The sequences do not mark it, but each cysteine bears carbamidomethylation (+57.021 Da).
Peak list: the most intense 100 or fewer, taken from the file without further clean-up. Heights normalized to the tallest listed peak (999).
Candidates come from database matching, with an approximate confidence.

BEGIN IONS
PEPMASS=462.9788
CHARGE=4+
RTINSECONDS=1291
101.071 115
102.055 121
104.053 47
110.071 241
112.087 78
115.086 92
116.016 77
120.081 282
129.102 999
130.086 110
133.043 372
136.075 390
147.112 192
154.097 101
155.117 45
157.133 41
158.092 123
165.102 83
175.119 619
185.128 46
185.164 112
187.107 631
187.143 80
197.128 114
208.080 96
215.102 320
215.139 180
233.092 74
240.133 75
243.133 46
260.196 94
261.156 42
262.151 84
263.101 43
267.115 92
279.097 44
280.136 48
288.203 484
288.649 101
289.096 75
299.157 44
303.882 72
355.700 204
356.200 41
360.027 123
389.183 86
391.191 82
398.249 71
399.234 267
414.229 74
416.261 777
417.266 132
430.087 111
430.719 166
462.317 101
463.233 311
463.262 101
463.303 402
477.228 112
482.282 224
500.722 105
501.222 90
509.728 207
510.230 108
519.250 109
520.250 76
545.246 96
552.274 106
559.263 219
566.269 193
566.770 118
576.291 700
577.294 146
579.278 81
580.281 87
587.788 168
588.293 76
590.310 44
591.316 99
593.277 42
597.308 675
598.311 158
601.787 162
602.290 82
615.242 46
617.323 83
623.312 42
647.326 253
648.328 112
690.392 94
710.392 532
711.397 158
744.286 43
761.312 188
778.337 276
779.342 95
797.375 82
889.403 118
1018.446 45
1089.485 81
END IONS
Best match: KMEENEKELAACQLR, probability 99%
Modified residues: only the fixed ones
Mass error: -0.5 ppm
Intensity explained: 38%
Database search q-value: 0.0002
Source protein: Kinesin-1 heavy chain (KIF5B, P33176)
Position in protein: 621-635
Neutral mass: 1847.886 Da
Fragment matches: imm. Q (101.071) | imm. E (102.055) | imm. M (104.053) | imm. R-NH3 (112.087) | imm. C(cam) (133.043) | y1-NH3 (158.092) | y1 (175.119) | y4-NH3^2 (280.136) | y2 (288.203) | y4^2 (288.649) | b3 (389.183) | y3-H2O (398.249) | y3-NH3 (399.234) | y3 (416.261) | y3 iso1 (417.266) | b8-H2O^2 (500.722) | b8-H2O^2 iso1 (501.222) | b8^2 (509.728) | b8^2 iso1 (510.230) | y4-NH3 (559.263) | b9^2 (566.269) | b9^2 iso1 (566.770) | y4 (576.291) | y4 iso1 (577.294) | b10-NH3^2 (593.277) | b10^2 (601.787) | b10^2 iso1 (602.290) | b5-NH3 (615.242) | y5 (647.326) | y5 iso1 (648.328) | b6-NH3 (744.286) | b6 (761.312) | b7 (889.403) | b8 (1018.446)

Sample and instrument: Organism: Homo sapiens. Digest: trypsin. MS/MS on Q Exactive, fragmentation by HCD.